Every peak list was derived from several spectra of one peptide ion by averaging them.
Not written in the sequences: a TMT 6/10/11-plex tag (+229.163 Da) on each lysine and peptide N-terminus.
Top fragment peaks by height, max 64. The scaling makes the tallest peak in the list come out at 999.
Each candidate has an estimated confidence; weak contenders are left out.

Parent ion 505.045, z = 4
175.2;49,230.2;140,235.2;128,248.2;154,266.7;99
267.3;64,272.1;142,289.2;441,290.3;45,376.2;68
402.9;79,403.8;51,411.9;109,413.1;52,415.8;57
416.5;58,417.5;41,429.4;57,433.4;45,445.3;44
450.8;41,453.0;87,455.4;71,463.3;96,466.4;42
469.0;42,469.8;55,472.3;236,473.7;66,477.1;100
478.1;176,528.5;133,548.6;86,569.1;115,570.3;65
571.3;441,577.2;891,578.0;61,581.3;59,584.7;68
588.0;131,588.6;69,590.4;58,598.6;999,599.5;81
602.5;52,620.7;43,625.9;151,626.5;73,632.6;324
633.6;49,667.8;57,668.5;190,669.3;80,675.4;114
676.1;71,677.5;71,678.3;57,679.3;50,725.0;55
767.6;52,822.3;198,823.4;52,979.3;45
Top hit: LEPVVAKPHSPDNR
Assignment confidence: almost certain, 99%
Molecular formula: C84[13C]8H151N23[15N]2O25
Bond coverage: 8 of 13
Order not shown by the fragments: L1-E2, P8-D12
Peak assignments: 175.2: y1, 289.2: y2, 822.3: y7, 411.9: y7(2+), 590.4: y8(2+), 625.9: y9(2+), 675.4: y10(2+), 725.0: y11(2+), 472.3: b2, 668.5: b4, 767.6: b5, 598.6: b7(2+), 577.2: b12(3+), 272.1: y2-17, 571.3: y5-17 or b12-18(3+), 669.3: b4+i, 823.4: y7+i

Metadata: Sample from Zea mays. The fragments were produced by CID. The fragment scans are low resolution (about ±0.5 m/z).